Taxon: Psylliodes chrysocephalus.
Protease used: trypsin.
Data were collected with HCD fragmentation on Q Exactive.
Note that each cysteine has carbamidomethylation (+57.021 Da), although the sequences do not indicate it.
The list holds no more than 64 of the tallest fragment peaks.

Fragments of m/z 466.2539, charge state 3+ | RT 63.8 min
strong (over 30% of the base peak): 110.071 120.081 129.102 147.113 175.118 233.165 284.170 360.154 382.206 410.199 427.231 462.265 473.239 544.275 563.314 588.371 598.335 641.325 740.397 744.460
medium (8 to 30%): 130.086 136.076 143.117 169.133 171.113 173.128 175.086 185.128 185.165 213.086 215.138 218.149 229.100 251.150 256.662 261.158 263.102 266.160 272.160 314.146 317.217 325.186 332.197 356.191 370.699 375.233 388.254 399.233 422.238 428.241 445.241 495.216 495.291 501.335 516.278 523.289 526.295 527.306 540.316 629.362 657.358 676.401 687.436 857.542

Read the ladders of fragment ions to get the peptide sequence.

The neutral mass is 1395.740 Da for the 3+ precursor at m/z 466.2539.

y-ion series, C-terminus onward, starting at 19.018 (water plus a proton):
y1 147.113: +128.095 = K
y2 284.170: +137.057 = H
y4 526.295: +242.125 = perhaps E + L/I, or K + N (order unknown)
y5 641.325: +115.030 = D
y6 740.397: +99.072 = V
What remains between the final y ion and the whole peptide (MH+)? 656.35 = a stretch that the mass alone does not identify

b fragments, read from the N-terminus, starting with one proton (1.007):
b2 213.086: +212.079 = perhaps D + P (order unknown)
b3 360.154: +147.068 = F
b4 473.239: +113.085 = L/I
b5 544.275: +71.036 = A
b6 657.358: +113.083 = L/I

Together the steps give <212.079>FLALVD<242.125>HK, with each open stretch written as its mass. L stands for leucine or isoleucine, which have the same mass.

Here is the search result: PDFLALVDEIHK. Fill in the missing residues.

Gap 212.079 -> PD (212.080)
Gap 242.125 -> EI (242.127)
The peptide's calculated mass is 1395.740 Da.

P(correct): 99%
Marked peaks: 120.081 [imm(F)] | 641.325 [y5] | 129.102 [y1-H2O] | 544.275 [b5] | 284.170 [y2] | 360.154 [b3] | 740.397 [y6] | 110.071 [imm(H)] | 147.113 [y1] | 473.239 [b4] | 213.086 [b2] | 516.278 [a5] | 657.358 [b6] | 266.160 [y2-H2O] | 629.362 [a6] | 130.086 [y1-NH3] | 495.216 [int DEIH] | 526.295 [y4] | 370.699 [y6++] | 332.197 [int FLA] | 445.241 [a4]